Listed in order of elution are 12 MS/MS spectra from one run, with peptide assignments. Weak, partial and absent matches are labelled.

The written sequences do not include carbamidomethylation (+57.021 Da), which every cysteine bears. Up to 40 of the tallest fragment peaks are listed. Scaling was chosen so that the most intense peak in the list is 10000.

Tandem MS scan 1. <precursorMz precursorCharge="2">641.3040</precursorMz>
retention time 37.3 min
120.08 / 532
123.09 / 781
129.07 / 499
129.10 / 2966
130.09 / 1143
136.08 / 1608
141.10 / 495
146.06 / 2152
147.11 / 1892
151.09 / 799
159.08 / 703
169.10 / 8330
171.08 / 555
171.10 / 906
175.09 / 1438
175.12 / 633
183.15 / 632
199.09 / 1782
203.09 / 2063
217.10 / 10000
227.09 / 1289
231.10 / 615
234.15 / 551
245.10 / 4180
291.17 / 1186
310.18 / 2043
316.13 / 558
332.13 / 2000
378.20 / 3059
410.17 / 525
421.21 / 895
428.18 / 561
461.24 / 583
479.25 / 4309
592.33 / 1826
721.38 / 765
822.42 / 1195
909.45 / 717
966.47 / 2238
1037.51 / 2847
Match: (+42.01)-AMAGSTEITSGSK (prob. 0.80)
Interpreted peaks: 217.10 a2, 479.25 y5, 245.10 b2, 378.20 y4, 129.10 y1-H2O, 1037.51 y11, 966.47 y10, 203.09 internal MA, 147.11 y1, 592.33 y6, 175.09 internal MA-CO, 227.09 b2-H2O, 822.42 y8, 291.17 y3, 130.09 y1-NH3, 721.38 y7, 909.45 y9, 231.10 internal TE, 461.24 y5-H2O, 316.13 b3, 234.15 y2, 129.07 internal AG

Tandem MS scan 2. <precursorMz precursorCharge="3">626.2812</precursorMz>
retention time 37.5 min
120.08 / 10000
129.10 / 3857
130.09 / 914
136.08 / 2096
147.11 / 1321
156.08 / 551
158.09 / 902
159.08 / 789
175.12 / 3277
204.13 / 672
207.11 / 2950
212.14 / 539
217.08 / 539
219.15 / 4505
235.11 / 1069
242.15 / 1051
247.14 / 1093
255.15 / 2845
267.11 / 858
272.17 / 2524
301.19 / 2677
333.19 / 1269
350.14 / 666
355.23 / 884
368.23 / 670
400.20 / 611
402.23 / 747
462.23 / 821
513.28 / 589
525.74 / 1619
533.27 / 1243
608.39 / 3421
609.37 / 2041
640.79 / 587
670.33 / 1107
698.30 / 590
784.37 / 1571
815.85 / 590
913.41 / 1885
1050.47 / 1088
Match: VFSFDTEHENHAEASR selected as M+1 (prob. 0.99)
Interpreted peaks: 120.08 imm(F), 219.15 a2, 175.12 y1, 207.11 internal FS-CO, 913.41 y8, 525.74 y9²⁺, 784.37 y7, 333.19 y3, 533.27 y5, 670.33 y6, 247.14 b2, 1050.47 y9, 235.11 internal FS, 158.09 y1-NH3, 267.11 internal EH, 462.23 y4, 159.08 internal AS, 350.14 internal SFD, 698.30 y12²⁺, 640.79 y11²⁺, 217.08 internal DT

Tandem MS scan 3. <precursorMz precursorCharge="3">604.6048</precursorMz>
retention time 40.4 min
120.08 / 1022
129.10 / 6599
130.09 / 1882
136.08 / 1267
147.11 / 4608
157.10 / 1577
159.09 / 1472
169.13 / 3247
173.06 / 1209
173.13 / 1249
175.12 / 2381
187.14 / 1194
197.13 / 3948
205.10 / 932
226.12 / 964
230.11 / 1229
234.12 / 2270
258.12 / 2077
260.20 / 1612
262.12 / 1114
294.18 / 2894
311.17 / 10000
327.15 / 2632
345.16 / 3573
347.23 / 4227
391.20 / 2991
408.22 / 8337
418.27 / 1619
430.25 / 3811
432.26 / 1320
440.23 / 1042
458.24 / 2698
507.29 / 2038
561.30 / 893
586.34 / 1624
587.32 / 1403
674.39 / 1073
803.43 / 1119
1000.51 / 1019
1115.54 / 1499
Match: DGVGATM(+15.99)DNMELEKER selected as M+1 (prob. 0.50); alternatively DGVGATMDNM(+15.99)ELEKER selected as M+1 (prob. 0.40)
Interpreted peaks for the leading candidate: 175.12 y1, 432.26 y3, 173.06 b2, 803.43 y6, 561.30 y4

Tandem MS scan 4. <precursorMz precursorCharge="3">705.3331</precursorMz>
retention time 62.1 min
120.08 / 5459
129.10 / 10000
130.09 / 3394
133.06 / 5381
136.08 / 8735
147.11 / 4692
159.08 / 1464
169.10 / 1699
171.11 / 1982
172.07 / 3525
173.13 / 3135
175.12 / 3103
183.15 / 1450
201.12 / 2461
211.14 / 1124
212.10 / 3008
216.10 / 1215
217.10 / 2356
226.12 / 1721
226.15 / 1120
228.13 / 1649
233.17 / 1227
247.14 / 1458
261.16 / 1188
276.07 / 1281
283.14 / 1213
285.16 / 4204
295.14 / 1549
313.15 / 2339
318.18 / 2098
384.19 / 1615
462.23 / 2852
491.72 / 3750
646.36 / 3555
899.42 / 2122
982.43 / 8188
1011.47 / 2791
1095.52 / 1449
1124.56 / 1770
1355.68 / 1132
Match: DCPNTAVFIIPGNHDSAER selected as M+1 (prob. 0.90)
Interpreted peaks: 982.43 y9, 120.08 imm(F), 491.72 y9²⁺, 175.12 y1, 462.23 y4, 313.15 internal PNT, 318.18 internal AVF, 384.19 internal PNTA, 295.14 internal PNT-H2O, 1095.52 y10, 276.07 b2, 1355.68 y12

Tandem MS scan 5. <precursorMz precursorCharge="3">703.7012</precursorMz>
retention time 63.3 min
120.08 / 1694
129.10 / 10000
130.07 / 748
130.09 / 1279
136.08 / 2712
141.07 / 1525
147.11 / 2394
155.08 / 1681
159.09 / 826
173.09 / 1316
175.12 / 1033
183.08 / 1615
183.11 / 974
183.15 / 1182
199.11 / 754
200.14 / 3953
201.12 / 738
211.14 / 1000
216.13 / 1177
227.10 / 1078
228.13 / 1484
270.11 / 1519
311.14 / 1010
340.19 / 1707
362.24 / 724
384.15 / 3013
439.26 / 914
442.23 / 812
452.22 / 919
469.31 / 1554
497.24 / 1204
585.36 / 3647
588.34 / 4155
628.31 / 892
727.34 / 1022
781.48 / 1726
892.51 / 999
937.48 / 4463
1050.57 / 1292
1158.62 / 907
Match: EAQGNSILHGWVLDPESKK selected as M+1 (prob. 0.60)
Interpreted peaks: 129.10 y1-H2O, 588.34 y5, 147.11 y1, 183.08 b2-H2O, 173.09 a2, 130.09 y1-NH3, 311.14 b3-H2O, 1158.62 y10, 159.09 imm(W), 362.24 y3

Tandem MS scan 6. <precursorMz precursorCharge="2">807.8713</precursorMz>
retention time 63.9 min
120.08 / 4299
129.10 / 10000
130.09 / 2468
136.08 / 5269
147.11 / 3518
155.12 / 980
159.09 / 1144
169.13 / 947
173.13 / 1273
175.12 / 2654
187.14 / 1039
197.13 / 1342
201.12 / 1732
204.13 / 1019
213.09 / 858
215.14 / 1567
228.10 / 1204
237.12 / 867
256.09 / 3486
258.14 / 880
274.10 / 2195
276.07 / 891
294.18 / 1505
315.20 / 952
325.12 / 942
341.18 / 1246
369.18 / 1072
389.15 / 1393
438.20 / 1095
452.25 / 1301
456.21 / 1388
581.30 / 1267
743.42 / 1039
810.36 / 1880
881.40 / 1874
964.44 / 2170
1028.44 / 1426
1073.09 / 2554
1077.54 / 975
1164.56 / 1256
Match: N(+0.98)GTLSIM(+15.99)AGGDESAFK (prob. 0.98)
Interpreted peaks: 129.10 y1-H2O, 120.08 imm(F), 147.11 y1, 256.09 b3-H2O, 130.09 y1-NH3, 274.10 b3, 964.44 y10-CH4SO, 810.36 y8, 881.40 y9, 294.18 y2, 1028.44 y10, 456.21 b5-H2O, 452.25 y4, 581.30 y5, 1164.56 y12-CH4SO, 369.18 b4-H2O

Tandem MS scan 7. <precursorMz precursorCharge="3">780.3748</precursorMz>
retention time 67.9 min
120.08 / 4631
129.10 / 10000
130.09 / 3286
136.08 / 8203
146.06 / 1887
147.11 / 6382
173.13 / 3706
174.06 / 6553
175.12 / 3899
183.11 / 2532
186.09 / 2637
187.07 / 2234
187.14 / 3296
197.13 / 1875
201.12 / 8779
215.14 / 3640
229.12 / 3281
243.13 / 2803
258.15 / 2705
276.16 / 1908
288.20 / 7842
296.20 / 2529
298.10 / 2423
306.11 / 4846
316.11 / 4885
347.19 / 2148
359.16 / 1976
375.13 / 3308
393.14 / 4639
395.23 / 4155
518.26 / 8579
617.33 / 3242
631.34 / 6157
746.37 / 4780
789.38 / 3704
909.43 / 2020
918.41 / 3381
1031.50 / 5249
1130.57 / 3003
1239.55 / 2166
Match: VTIENASGVDITDNYDIGNAEK selected as M+1 (prob. 0.90)
Interpreted peaks: 129.10 y1-H2O, 201.12 b2, 518.26 y5, 136.08 imm(Y), 147.11 y1, 631.34 y6, 746.37 y7, 393.14 internal DNY, 173.13 a2, 130.09 y1-NH3, 258.15 y2-H2O, 183.11 b2-H2O, 296.20 b3-H2O, 1239.55 y11, 347.19 y3, 909.43 y8, 359.16 internal SGVD, 276.16 y2

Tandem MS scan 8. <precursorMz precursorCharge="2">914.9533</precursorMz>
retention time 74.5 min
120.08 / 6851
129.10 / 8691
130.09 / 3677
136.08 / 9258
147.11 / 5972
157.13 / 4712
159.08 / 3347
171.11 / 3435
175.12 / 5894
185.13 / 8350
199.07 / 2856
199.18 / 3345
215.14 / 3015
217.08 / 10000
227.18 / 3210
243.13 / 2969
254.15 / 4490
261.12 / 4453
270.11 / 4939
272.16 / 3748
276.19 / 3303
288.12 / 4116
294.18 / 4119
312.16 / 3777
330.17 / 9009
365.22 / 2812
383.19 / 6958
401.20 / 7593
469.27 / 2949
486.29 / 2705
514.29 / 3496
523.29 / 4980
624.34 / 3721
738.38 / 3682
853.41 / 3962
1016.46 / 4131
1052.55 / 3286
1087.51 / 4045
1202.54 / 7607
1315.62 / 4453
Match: LASELIDAYN(+0.98)NTGTAFK (prob. 0.90); alternatively LASELIDAYNN(+0.98)TGTAFK (prob. 0.10)
Interpreted peaks for the leading candidate: 217.08 internal SE, 136.08 imm(Y), 330.17 internal SEL, 129.10 y1-H2O, 185.13 b2, 1202.54 y11, 401.20 b4, 383.19 b4-H2O, 120.08 imm(F), 147.11 y1, 523.29 y5, 270.11 internal ASE-H2O, 157.13 a2, 254.15 b3-H2O, 1315.62 y12, 1016.46 y9, 294.18 y2, 288.12 internal ASE, 1087.51 y10, 853.41 y8, 312.16 internal SEL-H2O, 272.16 b3, 624.34 y6, 738.38 y7, 130.09 y1-NH3, 514.29 b5, 159.08 internal AS, 199.18 internal LI-CO, 227.18 internal LI, 215.14 internal EL-CO, 243.13 internal EL, 199.07 internal SE-H2O, 365.22 y3, 486.29 a5

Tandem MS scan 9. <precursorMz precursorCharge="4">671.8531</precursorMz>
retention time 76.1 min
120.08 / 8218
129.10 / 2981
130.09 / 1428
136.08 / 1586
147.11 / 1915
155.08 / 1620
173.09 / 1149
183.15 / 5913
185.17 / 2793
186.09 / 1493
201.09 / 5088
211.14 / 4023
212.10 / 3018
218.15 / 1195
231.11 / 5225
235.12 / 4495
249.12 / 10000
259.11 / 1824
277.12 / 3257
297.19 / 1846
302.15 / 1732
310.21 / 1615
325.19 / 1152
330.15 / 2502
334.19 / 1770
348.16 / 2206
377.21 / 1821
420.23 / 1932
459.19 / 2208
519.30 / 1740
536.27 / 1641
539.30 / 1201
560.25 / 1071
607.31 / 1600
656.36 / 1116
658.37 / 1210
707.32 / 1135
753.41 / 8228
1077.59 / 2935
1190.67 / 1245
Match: EFAEFVDKGCPLVIGGPLPHVMAAK selected as M+2 (prob. 0.90)
Interpreted peaks: 249.12 a2, 753.41 y7, 120.08 imm(F), 183.15 internal PL-CO, 201.09 internal AE, 235.12 internal PH, 211.14 internal PL, 277.12 b2, 212.10 internal GGP, 129.10 y1-H2O, 1077.59 y11, 330.15 b3-H2O, 459.19 b4-H2O, 348.16 b3, 420.23 y4, 147.11 y1, 259.11 b2-H2O, 377.21 y7²⁺, 334.19 internal PHV, 519.30 y5, 536.27 internal PHVMA, 155.08 internal GP, 310.21 internal PLV, 607.31 internal PHVMAA, 130.09 y1-NH3, 1190.67 y12, 539.30 y11²⁺, 218.15 y2, 325.19 internal IGGP, 173.09 internal AE-CO, 656.36 y6

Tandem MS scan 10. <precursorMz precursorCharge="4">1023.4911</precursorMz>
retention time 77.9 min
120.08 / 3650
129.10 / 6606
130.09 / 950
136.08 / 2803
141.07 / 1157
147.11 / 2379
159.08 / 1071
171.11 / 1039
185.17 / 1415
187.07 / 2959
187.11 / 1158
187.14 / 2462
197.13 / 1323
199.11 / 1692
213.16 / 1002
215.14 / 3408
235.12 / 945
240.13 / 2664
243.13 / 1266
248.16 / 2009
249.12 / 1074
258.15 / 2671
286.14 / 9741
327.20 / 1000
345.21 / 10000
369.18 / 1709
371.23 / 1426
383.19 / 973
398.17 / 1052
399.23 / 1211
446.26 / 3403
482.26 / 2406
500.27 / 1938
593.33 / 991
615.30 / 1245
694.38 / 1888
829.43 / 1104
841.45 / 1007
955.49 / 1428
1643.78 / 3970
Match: ADVLTLEDEKIEEGVEQTFYHPANDYQNFTFTPTK selected as M+1 (prob. 0.90)
Interpreted peaks: 345.21 y3, 286.14 b3, 129.10 y1-H2O, 1643.78 y14, 120.08 imm(F), 215.14 internal LT, 446.26 y4, 187.07 b2, 136.08 imm(Y), 258.15 a3, 187.14 internal LT-CO, 482.26 b5-H2O, 147.11 y1, 248.16 y2, 500.27 b5, 694.38 y6, 199.11 internal TP, 955.49 y8, 371.23 a4, 185.17 internal VL-CO, 197.13 internal LT-H2O, 243.13 internal LE, 615.30 y10-NH3²⁺, 399.23 b4, 249.12 internal TF, 159.08 a2, 398.17 internal PAND, 171.11 internal TP-CO, 841.45 y7, 213.16 internal VL, 327.20 y3-H2O, 593.33 y5, 130.09 y1-NH3, 235.12 internal HP

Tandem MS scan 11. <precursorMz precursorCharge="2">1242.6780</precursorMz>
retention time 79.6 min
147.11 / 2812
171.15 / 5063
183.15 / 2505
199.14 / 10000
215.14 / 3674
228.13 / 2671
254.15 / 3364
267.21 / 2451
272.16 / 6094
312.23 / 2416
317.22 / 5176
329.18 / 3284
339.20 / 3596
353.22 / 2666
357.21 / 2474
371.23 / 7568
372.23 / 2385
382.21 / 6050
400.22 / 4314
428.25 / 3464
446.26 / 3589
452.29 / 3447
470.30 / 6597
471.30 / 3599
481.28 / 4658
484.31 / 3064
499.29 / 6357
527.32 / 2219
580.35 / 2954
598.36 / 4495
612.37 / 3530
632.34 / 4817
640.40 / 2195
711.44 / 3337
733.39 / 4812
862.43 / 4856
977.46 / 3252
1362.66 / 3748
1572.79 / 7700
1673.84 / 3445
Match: VVITGLGAVTPIGNTLDETWEGIK selected as M+1 (prob. 0.99)
Interpreted peaks: 199.14 b2, 1572.79 y14, 371.23 internal VITG, 470.30 b5, 272.16 internal ITG, 382.21 internal PIGN, 317.22 y3, 171.15 a2, 862.43 y7, 632.34 y5, 733.39 y6, 1362.66 y12, 215.14 internal IT, 446.26 y4, 428.25 y4-H2O, 452.29 b5-H2O, 1673.84 y15, 254.15 internal ITG-H2O, 711.44 b8, 329.18 internal NTL, 977.46 y8, 147.11 y1, 228.13 internal GLG, 312.23 b3, 640.40 b7

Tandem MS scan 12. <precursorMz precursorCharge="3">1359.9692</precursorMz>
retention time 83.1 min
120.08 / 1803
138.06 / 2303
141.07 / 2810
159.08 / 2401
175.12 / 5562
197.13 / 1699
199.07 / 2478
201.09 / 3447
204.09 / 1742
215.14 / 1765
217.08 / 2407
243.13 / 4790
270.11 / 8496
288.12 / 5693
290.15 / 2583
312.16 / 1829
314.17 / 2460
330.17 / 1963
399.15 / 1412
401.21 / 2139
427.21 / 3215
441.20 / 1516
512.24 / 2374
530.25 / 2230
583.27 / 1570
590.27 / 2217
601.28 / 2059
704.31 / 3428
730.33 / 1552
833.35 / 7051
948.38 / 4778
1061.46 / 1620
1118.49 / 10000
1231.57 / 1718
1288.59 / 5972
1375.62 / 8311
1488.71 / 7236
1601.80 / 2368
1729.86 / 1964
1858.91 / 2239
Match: ASELEAEFADLNGWEAENQIEQILSGLGLDENYHDR selected as M+2 (prob. 0.85); alternatively ASELEAEFADLN(+0.98)GWEAENQIEQILSGLGLDENYHDR selected as M+1 (prob. 0.10)
Interpreted peaks for the leading candidate: 1118.49 y9, 270.11 b3-H2O, 1375.62 y12, 1488.71 y13, 833.35 y6, 1288.59 y11, 288.12 b3, 175.12 y1, 243.13 internal EL, 948.38 y7, 201.09 internal EA, 704.31 y5, 427.21 y3, 141.07 b2-H2O, 290.15 y2, 199.07 internal SE-H2O, 314.17 internal LEA, 217.08 internal SE, 159.08 b2, 512.24 b5-H2O, 1601.80 y14, 1858.91 y16, 530.25 b5, 590.27 y4, 401.21 b4, 601.28 b6, 1729.86 y15, 330.17 internal SEL, 312.16 internal SEL-H2O, 120.08 imm(F), 215.14 internal EL-CO, 1231.57 y10, 1061.46 y8, 583.27 b6-H2O, 730.33 b7

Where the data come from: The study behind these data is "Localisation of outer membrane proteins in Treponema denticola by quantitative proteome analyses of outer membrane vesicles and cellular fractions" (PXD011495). The sample under study is from Treponema denticola ATCC 35405. Recorded for this sample: strain: ATCC 35405. Enzyme used for proteolysis: trypsin. Mass spectrometer: Q Exactive. Fragmentation method: HCD.